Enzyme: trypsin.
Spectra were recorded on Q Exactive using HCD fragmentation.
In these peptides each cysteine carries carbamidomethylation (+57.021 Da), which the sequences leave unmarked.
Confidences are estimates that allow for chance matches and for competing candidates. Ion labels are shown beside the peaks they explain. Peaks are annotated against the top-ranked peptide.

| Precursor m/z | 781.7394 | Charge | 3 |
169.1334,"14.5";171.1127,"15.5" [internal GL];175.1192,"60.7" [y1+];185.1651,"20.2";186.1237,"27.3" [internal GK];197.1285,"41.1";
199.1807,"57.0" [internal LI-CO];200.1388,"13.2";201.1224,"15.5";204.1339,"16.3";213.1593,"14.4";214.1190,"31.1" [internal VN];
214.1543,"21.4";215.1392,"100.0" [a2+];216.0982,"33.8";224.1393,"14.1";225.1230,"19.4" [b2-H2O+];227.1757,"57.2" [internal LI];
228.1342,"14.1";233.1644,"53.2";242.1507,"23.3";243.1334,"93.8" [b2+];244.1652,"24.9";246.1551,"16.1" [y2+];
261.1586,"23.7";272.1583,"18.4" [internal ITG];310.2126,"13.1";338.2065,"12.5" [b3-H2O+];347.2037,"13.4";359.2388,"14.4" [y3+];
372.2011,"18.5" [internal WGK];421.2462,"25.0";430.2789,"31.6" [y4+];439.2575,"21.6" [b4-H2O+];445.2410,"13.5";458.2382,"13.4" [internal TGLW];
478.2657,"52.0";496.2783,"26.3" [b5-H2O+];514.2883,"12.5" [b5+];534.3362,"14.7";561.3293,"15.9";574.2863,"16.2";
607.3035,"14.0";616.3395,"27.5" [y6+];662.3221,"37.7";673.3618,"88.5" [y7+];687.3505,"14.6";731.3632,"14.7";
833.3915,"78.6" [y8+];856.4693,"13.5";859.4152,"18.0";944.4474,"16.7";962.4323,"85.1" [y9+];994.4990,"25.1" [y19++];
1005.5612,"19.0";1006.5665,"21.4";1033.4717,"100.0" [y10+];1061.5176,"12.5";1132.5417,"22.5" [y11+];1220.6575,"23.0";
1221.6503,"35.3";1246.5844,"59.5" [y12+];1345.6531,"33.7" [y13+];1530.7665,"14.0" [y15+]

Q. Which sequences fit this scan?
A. Q(deam)LITGLWGKVNVAECGGEALAR
Reliability: fairly high, 90%
Alternative assignments: QLITGLWGKVNVAECGGEALAR as its M+1 isotope, very low, 5%
A deamidated peptide is hard to tell from a heavier isotope of the unmodified one.

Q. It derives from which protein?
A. Hemoglobin subunit beta (LOC100222646, A0A674HT86), residues 169 to 190 (shared; other genes: 2).

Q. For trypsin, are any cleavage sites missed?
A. 1, namely after K9.

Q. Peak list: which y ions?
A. y1, y2, y3, y4, y6, y7, y8, y9, y10, y11, y12, y13, y15 and y19.

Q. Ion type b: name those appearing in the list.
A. b2 and b5.